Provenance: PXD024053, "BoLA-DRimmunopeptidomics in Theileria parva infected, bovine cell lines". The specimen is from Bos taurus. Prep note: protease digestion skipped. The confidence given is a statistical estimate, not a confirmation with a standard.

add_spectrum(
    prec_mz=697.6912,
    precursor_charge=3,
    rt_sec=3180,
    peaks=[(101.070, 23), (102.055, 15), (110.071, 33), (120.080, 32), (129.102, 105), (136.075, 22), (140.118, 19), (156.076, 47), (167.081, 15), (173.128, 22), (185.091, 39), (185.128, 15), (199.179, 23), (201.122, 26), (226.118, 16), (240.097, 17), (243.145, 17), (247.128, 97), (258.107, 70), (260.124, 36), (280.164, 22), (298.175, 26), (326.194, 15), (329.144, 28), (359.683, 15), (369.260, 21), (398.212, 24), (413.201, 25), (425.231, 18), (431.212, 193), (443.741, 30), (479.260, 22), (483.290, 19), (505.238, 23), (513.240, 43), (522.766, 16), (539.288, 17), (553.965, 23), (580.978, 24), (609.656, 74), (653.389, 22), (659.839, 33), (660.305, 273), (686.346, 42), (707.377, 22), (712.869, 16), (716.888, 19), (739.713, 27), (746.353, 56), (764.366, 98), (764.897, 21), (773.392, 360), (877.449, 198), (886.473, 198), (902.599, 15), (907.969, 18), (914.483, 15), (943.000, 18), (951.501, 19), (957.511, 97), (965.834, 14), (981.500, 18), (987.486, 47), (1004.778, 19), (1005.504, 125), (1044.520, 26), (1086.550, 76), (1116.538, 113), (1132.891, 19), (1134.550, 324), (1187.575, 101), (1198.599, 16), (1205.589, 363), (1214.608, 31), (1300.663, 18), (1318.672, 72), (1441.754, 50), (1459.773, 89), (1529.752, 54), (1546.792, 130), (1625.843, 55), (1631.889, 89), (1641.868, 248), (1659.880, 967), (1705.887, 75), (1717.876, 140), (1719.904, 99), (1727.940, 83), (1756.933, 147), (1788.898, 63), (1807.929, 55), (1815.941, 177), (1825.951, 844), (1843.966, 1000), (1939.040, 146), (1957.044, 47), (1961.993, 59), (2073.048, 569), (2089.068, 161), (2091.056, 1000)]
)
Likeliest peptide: EQQHQLIQEALIFDNKH
Estimated probability: 99%
Alternative assignments: none found
Modified residues: none
Calculated mass: 2090.0545 Da
Error: -1.3 ppm
Explained intensity: 41%
Bonds covered: 13 of 16
Protein's organism: Bos taurus
Measured neutral mass: 2090.052 Da
Explained peaks: 2091.056 = precursor; 1205.589 = b10; 773.392 = y6; 1134.550 = b9; 660.305 = y5; 886.473 = y7; 877.449 = b7; 1815.941 = y15-H2O; 1005.504 = b8; 1116.538 = b9-H2O; 1187.575 = b10-H2O; 764.366 = b6; 957.511 = y8; 1086.550 = y9; 1705.887 = y14; 1318.672 = b11; 258.107 = b2; 1961.993 = y16; 746.353 = b6-H2O; 987.486 = b8-H2O; 156.076 = y1; 513.240 = y4; 110.071 = immonium H; 659.839 = b11²⁺; 120.080 = immonium F; 1214.608 = y10; 443.741 = y7²⁺; 329.144 = internal-QEA; 398.212 = y3; 101.070 = immonium Q; 505.238 = internal-FDNK; 479.260 = y8²⁺; 707.377 = b12-H2O²⁺; 483.290 = internal-QLIQ; 1300.663 = b11-H2O; 981.500 = y16²⁺; 240.097 = b2-H2O; 102.055 = a1